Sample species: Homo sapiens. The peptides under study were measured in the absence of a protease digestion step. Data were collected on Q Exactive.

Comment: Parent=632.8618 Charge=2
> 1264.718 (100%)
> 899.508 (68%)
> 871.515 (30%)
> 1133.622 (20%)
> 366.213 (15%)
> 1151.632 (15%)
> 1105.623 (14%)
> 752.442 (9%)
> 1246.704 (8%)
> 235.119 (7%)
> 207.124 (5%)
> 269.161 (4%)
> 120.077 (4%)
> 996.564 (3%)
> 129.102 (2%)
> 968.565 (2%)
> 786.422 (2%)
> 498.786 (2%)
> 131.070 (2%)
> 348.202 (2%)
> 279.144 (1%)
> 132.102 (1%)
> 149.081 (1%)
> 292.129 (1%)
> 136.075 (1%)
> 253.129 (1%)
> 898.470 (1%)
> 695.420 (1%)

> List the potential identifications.
LPRALGSGFPHL
Confidence: 0.99
Not ruled out: nothing close

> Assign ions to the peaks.
132.10 is y1, 207.12 is internal PH-CO, 235.12 is internal PH, 269.16 is y2, 292.13 is internal SGF, 348.20 is y3-H2O, 366.21 is y3, 498.79 is b10++, 695.42 is b7, 752.44 is b8, 871.52 is a9, 898.47 is y9, 899.51 is b9, 968.57 is a10, 996.56 is b10, 1105.62 is a11, 1133.62 is b11, 1151.63 is y11, 1264.72 is precursor

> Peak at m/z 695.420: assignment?
The signal at m/z 695.420 corresponds to b7, namely the first 7 residues (LPRALGS), charge 1+.

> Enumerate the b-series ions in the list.
b7, b8, b9, b10 and b11.

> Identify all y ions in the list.
y1, y2, y3, y9 and y11.